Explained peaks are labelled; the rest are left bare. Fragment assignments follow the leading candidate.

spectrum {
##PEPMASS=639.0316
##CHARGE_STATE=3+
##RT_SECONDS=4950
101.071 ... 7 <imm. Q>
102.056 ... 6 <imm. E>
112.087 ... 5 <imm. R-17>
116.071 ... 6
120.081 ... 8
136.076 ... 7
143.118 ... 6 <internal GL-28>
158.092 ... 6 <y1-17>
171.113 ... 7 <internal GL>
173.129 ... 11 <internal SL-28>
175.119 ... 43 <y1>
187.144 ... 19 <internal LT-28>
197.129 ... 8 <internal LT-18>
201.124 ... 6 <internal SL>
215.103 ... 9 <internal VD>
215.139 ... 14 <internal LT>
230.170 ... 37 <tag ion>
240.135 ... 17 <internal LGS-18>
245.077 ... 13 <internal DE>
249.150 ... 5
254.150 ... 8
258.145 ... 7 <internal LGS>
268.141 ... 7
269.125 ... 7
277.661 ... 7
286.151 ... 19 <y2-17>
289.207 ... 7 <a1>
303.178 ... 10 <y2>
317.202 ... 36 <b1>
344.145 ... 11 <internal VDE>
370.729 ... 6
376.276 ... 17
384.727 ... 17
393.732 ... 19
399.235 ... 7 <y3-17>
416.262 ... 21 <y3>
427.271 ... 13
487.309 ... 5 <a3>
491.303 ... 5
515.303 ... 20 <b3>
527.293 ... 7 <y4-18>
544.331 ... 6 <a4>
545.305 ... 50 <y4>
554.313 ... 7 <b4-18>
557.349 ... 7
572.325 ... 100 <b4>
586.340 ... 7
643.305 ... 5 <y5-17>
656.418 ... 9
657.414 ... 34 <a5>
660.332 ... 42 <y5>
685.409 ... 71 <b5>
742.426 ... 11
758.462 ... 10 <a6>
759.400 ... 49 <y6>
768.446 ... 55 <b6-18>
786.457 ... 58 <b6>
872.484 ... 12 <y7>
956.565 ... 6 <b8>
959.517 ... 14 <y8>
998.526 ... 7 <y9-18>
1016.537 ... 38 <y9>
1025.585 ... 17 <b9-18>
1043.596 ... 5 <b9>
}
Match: [TMT6plex]-SPTGLTLGSLVDEIQR (confidence 0.99)
Mass error: +5.5 ppm
Explained intensity: 85%
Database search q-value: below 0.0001
Source protein: Peroxisomal bifunctional enzyme (Ehhadh, Q9DBM2)
Taxon: Mus musculus
Precursor neutral mass: 1914.073 Da
Order not fixed by the main ion series: P2-T3

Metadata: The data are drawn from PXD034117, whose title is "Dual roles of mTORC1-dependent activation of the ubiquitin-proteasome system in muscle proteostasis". Taxonomy: Mus musculus. Recorded for this sample: material: skeletal muscle. Proteolysis: trypsin. Mass spectrometer: Q Exactive HF.